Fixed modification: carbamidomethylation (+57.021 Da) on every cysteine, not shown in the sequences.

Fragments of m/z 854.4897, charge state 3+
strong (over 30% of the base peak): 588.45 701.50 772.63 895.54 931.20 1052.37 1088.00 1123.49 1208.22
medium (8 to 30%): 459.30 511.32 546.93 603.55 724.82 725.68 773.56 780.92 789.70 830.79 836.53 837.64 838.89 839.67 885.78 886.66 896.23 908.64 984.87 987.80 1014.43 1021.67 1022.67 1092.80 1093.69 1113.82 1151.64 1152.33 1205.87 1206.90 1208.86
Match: (+26.02)-KVVQDQIALAINEEVLALEAAGIK
Confidence: 45%
Observed mass: 2560.447 Da
Assignments:
y5	459.30
y6	588.45
y7	701.50
y8	772.63
y9	885.78
y10	984.87
y11	1113.82
b7	837.64
b8	908.64
b9	1021.67
b10	1092.80
b10++	546.93
b11	1205.87
b11++	603.55
b14++	789.70
b16++	895.54
b17++	931.20
b18++	987.80
b19++	1052.37
b20++	1088.00
b21++	1123.49
b22++	1151.64
b23++	1208.22
y8 M+1	773.56
y9 M+1	886.66
b9 M+1	1022.67
b10 M+1	1093.69
b11 M+1	1206.90

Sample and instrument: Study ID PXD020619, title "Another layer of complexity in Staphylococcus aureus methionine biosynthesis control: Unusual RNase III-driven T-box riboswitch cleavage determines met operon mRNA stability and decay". Biological source: Staphylococcus aureus subsp. aureus str. Newman. The sample: strain: Newman; material: cells; medium: chemically defined medium without methionine; treatment: methionine addition after methionine deprivation; dose: 10 mM methionine. Digestion protease: trypsin. MS2 resolution: low (0.5 m/z tolerance).